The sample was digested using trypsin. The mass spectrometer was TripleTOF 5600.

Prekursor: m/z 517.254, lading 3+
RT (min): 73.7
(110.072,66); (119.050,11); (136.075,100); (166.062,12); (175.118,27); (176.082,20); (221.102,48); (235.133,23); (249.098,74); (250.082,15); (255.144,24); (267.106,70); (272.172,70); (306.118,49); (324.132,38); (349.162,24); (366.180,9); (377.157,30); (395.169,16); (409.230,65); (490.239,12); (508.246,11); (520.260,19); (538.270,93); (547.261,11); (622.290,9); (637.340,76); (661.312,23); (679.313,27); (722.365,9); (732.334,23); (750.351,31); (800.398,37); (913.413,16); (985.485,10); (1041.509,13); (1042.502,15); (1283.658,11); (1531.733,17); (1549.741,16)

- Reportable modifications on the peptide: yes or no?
  No, none.

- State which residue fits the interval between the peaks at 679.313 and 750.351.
  Gap: 71.038 | Match: alanine (A) | Residue mass: 71.037

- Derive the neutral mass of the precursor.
  1548.740 Da, found by subtracting 1.00728 from the m/z and multiplying the difference by 3.

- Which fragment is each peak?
  175.118 (y_1+ +R) | 272.172 (y_2+ +P) | 409.230 (y_3+ +H) | 538.270 (y_4+ +E) | 637.340 (y_5+ +V) | 800.398 (y_6+ +Y) | 985.485 (y_9+ +GGA) | 1042.502 (y_10+ +G) | 1283.658 (y_13+ +GAL) | 267.106 (b_2+ +EH) | 324.132 (b_3+ +G) | 395.169 (b_4+ +A) | 508.246 (b_5+ +L) | 622.290 (b_7+ +GG) | 679.313 (b_8+ +G) | 750.351 (b_9+ +A) | 913.413 (b_10+ +Y) | 255.144 (y_2-NH3+) | 520.260 (y_4-H2O+) | 249.098 (b_2-H2O+) | 306.118 (b_3-H2O+) | 377.157 (b_4-H2O+) | 490.239 (b_5-H2O+) | 547.261 (b_6-H2O+) | 661.312 (b_8-H2O+) | 732.334 (b_9-H2O+) | 1549.741 (parent+) | 110.072 (imm(H)) | 136.075 (imm(Y))

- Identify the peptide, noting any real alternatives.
  EHGALGGGAYVEHPR (0.99)

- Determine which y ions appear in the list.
  y1, y2, y3, y4, y5, y6, y9, y10 and y13.

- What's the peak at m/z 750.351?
  Peak m/z 750.351 -> b_9+: the first 9 residues (EHGALGGGA), charge 1+.

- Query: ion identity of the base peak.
  The peak at m/z 136.075 belongs to imm(Y), i.e. the immonium ion of tyrosine.